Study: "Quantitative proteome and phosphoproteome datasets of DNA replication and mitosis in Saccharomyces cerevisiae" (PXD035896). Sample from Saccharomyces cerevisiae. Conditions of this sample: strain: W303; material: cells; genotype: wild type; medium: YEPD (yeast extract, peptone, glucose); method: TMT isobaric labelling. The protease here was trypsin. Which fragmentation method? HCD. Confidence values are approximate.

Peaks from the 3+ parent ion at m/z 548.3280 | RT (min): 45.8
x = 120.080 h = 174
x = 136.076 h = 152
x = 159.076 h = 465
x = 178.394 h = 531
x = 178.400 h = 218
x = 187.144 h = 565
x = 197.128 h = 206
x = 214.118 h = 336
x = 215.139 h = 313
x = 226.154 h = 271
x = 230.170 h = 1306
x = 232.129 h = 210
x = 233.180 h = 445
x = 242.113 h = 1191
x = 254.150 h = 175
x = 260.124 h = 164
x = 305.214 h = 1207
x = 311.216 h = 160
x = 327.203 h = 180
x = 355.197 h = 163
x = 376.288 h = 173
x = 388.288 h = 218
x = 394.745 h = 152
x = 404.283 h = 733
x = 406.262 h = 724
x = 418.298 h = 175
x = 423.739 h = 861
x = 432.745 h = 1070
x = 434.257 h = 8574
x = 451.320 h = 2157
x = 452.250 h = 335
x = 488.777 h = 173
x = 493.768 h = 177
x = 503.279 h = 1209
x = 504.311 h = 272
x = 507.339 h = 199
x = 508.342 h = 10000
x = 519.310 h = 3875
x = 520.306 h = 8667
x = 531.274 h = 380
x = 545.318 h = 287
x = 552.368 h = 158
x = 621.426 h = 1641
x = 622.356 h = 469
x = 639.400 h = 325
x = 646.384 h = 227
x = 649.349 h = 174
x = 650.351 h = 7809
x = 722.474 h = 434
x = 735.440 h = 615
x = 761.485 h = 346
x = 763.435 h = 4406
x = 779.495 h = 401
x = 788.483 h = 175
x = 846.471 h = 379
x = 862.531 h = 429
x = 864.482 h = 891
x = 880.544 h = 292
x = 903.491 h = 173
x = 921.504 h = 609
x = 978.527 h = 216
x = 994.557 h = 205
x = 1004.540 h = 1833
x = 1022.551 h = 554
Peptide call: [+304.2071]-VDMITGTLGK[+304.2071]
Confidence: secure
Other candidates: -
Mods: a TMTpro tag on the N-terminus and a TMTpro tag on K10
Formula: C60[13C]14H129N13[15N]4O21S
Precursor mass error: +0.1 ppm
From protein: 5-aminolevulinate synthase, mitochondrial (HEM1, P09950)
Residues: 328-337
Precursor neutral mass: 1641.962 Da
Order not fixed by the main ion series: none
What each peak is:
x = 120.080 h = 174 ion = ?
x = 136.076 h = 152 ion = ?
x = 159.076 h = 465 ion = internal TG
x = 178.394 h = 531 ion = ?
x = 178.400 h = 218 ion = ?
x = 187.144 h = 565 ion = internal IT-CO
x = 197.128 h = 206 ion = internal IT-H2O
x = 214.118 h = 336 ion = ?
x = 215.139 h = 313 ion = internal IT
x = 226.154 h = 271 ion = ?
x = 230.170 h = 1306 ion = ?
x = 232.129 h = 210 ion = ?
x = 233.180 h = 445 ion = ?
x = 242.113 h = 1191 ion = internal TGT-H2O
x = 254.150 h = 175 ion = ?
x = 260.124 h = 164 ion = internal TGT
x = 305.214 h = 1207 ion = intact tag
x = 311.216 h = 160 ion = y3++
x = 327.203 h = 180 ion = ?
x = 355.197 h = 163 ion = ?
x = 376.288 h = 173 ion = a1
x = 388.288 h = 218 ion = ?
x = 394.745 h = 152 ion = ?
x = 404.283 h = 733 ion = b1
x = 406.262 h = 724 ion = ?
x = 418.298 h = 175 ion = ?
x = 423.739 h = 861 ion = ?
x = 432.745 h = 1070 ion = ?
x = 434.257 h = 8574 ion = ?
x = 451.320 h = 2157 ion = y1
x = 452.250 h = 335 ion = ?
x = 488.777 h = 173 ion = ?
x = 493.768 h = 177 ion = ?
x = 503.279 h = 1209 ion = ?
x = 504.311 h = 272 ion = ?
x = 507.339 h = 199 ion = ?
x = 508.342 h = 10000 ion = y2
x = 519.310 h = 3875 ion = b2
x = 520.306 h = 8667 ion = ?
x = 531.274 h = 380 ion = ?
x = 545.318 h = 287 ion = ?
x = 552.368 h = 158 ion = ?
x = 621.426 h = 1641 ion = y3
x = 622.356 h = 469 ion = a3
x = 639.400 h = 325 ion = ?
x = 646.384 h = 227 ion = ?
x = 649.349 h = 174 ion = ?
x = 650.351 h = 7809 ion = b3
x = 722.474 h = 434 ion = y4
x = 735.440 h = 615 ion = a4
x = 761.485 h = 346 ion = y5-H2O
x = 763.435 h = 4406 ion = b4
x = 779.495 h = 401 ion = y5
x = 788.483 h = 175 ion = ?
x = 846.471 h = 379 ion = b5-H2O
x = 862.531 h = 429 ion = y6-H2O
x = 864.482 h = 891 ion = b5
x = 880.544 h = 292 ion = y6
x = 903.491 h = 173 ion = b6-H2O
x = 921.504 h = 609 ion = b6
x = 978.527 h = 216 ion = ?
x = 994.557 h = 205 ion = a7
x = 1004.540 h = 1833 ion = b7-H2O
x = 1022.551 h = 554 ion = b7